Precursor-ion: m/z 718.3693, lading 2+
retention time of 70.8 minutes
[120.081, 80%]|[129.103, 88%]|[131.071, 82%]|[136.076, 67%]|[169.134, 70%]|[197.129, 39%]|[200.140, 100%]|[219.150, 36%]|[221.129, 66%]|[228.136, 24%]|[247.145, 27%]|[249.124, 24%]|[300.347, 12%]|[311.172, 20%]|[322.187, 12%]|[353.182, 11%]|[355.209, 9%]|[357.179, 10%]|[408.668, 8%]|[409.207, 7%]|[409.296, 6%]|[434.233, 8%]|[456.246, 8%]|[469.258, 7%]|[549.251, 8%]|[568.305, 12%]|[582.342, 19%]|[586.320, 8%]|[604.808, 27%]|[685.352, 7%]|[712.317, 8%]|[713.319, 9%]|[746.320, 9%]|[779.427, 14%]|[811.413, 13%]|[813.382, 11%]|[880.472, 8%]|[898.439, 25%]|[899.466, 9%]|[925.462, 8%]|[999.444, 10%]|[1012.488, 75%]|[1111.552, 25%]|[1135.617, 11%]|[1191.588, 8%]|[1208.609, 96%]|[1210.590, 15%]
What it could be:
* NLPVNSNDLFFR (confidence 99%)
PTMs: none | Molecular formula: C65H98N18O19 | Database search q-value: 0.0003 | Protein match: NOT family protein, putative (PF3D7_1417200, Q8ILS4) | Protein's organism: Plasmodium falciparum | Precursor neutral mass: 1434.724 Da | Order not fixed by the main ion series: N1-L2, N7-D8, F11-R12
Labelled peaks: y2 at 322.187; y3 at 469.258; y4 at 582.342; y6 at 811.413; y7 at 898.439; y8 at 1012.488; y9 at 1111.552; y10 at 1208.609; y10(2+) at 604.808; b2 at 228.136; y10-NH3 at 1191.588; a2 at 200.140; internal PV-CO at 169.134; internal PV at 197.129; internal PVN at 311.172; F immonium at 120.081

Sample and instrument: Derived from Plasmodium falciparum 3D7. The sample: strain: 3D7. The proteins underwent trypsin digestion. Spectra from Q Exactive HF-X, fragmentation method HCD.